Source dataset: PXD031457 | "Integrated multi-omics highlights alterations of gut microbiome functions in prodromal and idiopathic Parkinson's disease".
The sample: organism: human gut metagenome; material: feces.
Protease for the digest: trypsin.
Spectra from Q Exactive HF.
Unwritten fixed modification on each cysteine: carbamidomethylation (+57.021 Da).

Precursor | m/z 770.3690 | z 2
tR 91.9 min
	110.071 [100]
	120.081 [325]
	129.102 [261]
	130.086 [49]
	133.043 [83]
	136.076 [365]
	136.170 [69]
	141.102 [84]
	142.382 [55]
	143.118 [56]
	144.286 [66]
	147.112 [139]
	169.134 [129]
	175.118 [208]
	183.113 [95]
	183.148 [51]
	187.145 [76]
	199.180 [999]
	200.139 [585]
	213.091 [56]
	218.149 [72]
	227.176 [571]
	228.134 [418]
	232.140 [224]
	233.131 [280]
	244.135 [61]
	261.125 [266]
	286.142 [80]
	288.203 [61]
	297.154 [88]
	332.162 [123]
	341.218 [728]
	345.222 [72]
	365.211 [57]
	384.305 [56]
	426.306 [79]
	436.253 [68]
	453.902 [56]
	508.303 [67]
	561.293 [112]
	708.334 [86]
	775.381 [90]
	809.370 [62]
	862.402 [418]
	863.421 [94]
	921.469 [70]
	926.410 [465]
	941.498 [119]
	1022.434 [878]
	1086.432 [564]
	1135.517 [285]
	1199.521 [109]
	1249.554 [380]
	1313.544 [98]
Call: IINICSMM(+15.99)SELGR, probability 90%; alternatively IINICSM(+15.99)MSELGR, probability 5%
Modified residues: oxidation on M8
Explained intensity: 53%
Backbone bonds with an ion: 9 of 12
Observed mass: 1538.723 Da
Stretches of unproven order: S6-M7, S9-E10
Annotation under the best match:
	110.071 [100] "?"
	120.081 [325] "?"
	129.102 [261] "?"
	130.086 [49] "?"
	133.043 [83] "Imm-C(cam)"
	136.076 [365] "?"
	136.170 [69] "?"
	141.102 [84] "?"
	142.382 [55] "?"
	143.118 [56] "?"
	144.286 [66] "?"
	147.112 [139] "?"
	169.134 [129] "?"
	175.118 [208] "y1"
	183.113 [95] "?"
	183.148 [51] "?"
	187.145 [76] "?"
	199.180 [999] "a2"
	200.139 [585] "?"
	213.091 [56] "?"
	218.149 [72] "?"
	227.176 [571] "b2"
	228.134 [418] "?"
	232.140 [224] "y2"
	233.131 [280] "?"
	244.135 [61] "?"
	261.125 [266] "?"
	286.142 [80] "?"
	288.203 [61] "?"
	297.154 [88] "?"
	332.162 [123] "?"
	341.218 [728] "b3"
	345.222 [72] "y3"
	365.211 [57] "?"
	384.305 [56] "?"
	426.306 [79] "?"
	436.253 [68] "?"
	453.902 [56] "?"
	508.303 [67] "?"
	561.293 [112] "y5"
	708.334 [86] "y6"
	775.381 [90] "?"
	809.370 [62] "?"
	862.402 [418] "y8-CH4SO"
	863.421 [94] "?"
	921.469 [70] "?"
	926.410 [465] "y8"
	941.498 [119] "?"
	1022.434 [878] "y9-CH4SO"
	1086.432 [564] "y9"
	1135.517 [285] "y10-CH4SO"
	1199.521 [109] "y10"
	1249.554 [380] "?"
	1313.544 [98] "y11"